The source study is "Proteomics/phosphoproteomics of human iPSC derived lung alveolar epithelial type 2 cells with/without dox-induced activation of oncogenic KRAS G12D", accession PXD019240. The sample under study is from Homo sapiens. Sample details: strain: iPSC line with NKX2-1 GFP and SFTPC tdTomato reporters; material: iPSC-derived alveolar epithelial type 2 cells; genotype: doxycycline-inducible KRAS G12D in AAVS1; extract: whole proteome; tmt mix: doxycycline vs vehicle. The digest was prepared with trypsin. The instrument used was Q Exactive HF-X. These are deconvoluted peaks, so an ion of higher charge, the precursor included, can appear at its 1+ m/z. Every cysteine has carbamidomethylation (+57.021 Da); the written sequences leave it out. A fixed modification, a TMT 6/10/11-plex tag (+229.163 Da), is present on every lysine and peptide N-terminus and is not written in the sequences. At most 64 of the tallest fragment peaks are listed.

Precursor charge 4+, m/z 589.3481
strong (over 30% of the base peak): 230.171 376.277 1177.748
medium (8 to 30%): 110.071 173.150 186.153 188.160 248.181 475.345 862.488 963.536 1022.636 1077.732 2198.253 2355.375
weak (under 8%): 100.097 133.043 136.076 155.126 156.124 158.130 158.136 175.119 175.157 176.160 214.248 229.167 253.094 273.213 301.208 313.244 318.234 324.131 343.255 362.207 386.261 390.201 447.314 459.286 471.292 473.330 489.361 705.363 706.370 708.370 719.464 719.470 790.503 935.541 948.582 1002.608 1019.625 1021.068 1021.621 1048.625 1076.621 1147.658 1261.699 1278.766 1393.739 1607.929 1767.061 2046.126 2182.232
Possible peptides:
#1 CKDTLANCTKVK: 0.99
Modifications: only the fixed ones
Calculated monoisotopic mass: 2353.3633 Da
Precursor error: -0.0 ppm
Matched intensity: 46%
Cleavages seen: 9 of 11
From protein: Rho guanine nucleotide exchange factor 2 (ARHGEF2, Q92974)
Location: 79-90
Species: Homo sapiens
Measured neutral mass: 2353.363 Da
Order not shown by the fragments: C8-K10
Explained peaks: 133.04: imm(C(cam)) | 230.17: tag ion | 362.21: a1 | 376.28: y1 | 390.20: b1 | 475.35: y2 | 719.46: a2 | 862.49: b3 | 935.54: a4 | 963.54: b4 | 1048.63: a5 | 1076.62: b5 | 1147.66: b6 | 1261.70: b7 | 1278.77: y7 | 1607.93: y10